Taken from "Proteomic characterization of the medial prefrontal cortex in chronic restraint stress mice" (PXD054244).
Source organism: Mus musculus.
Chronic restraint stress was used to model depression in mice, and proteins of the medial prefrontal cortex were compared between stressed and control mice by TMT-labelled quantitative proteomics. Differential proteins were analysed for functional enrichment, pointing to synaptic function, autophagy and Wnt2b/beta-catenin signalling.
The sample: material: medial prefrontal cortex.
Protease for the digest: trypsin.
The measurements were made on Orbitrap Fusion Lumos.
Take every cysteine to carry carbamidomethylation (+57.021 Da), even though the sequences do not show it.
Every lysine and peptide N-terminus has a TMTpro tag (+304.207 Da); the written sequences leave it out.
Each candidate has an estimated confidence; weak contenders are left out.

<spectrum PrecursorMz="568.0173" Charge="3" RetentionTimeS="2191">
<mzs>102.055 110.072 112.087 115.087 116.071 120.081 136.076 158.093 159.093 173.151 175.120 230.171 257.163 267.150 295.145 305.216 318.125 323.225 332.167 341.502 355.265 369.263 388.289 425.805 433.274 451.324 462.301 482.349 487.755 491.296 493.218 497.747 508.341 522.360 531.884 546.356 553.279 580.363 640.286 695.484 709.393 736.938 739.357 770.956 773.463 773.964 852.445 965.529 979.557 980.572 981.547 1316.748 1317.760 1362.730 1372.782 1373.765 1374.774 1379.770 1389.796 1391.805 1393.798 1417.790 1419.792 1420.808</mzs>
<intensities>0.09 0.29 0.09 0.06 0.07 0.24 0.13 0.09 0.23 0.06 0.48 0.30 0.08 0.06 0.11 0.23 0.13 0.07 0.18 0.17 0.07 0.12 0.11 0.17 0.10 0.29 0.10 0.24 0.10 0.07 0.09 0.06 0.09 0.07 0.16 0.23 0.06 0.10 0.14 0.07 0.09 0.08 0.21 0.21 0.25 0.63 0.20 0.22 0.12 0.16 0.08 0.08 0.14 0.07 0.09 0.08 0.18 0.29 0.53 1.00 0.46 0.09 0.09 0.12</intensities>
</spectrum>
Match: KIIVFSACR
Confidence: 0.99
Chemical formula: C65[13C]14H134N16[15N]4O18S
Backbone bonds with an ion: 6 of 8
Protein match: Rho GTPase-activating protein 1 (Arhgap1, Q5FWK3)
Location: 84-92
Precursor neutral mass: 1701.030 Da
Order not shown by the fragments: S6-C8
Marked peaks: y1 (175.120), b3++ (482.349), imm(F) (120.081), whole tag (305.216), y8 (965.529), y6 (739.357), y7 (852.445), b2++ (425.805), b4++ (531.884), y5 (640.286), y2-NH3 (318.125), b1++ (369.263), imm(R-NH3) (112.087), y1-NH3 (158.093), y4 (493.218)